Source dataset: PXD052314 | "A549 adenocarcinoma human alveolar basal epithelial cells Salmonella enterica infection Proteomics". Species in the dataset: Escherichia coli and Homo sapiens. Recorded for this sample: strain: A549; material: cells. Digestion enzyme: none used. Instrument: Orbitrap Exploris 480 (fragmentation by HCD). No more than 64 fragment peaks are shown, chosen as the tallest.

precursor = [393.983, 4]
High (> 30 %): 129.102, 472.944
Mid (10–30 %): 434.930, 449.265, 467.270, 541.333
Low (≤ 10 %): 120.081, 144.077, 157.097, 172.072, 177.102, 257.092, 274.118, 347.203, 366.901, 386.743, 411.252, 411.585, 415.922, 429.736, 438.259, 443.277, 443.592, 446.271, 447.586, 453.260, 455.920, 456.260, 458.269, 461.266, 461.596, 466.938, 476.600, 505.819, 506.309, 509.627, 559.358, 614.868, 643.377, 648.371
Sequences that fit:
1) GVNGFGRIGRLVTRA, confident
Modified residues: none; Monoisotopic mass: 1571.9008 Da; Matched intensity: 72%; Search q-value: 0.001; Taxon: Homo sapiens; Measured neutral mass: 1571.903 Da; Order not shown by the fragments: G1-V2, G6-I8, T13-A15
Matched peaks: 120.081 -> imm(F) | 129.102 -> a2+ | 144.077 -> internal NG-CO | 157.097 -> b2+ | 172.072 -> internal NG | 347.203 -> y3+ | 366.901 -> y10+++ | 386.743 -> y7++ | 415.922 -> y11+++ | 429.736 -> b9++ | 434.930 -> y12+++ | 446.271 -> y4+ | 472.944 -> y13+++ | 541.333 -> y10-NH3++ | 559.358 -> y5+ | 614.868 -> y11-NH3++ | 643.377 -> y12-NH3++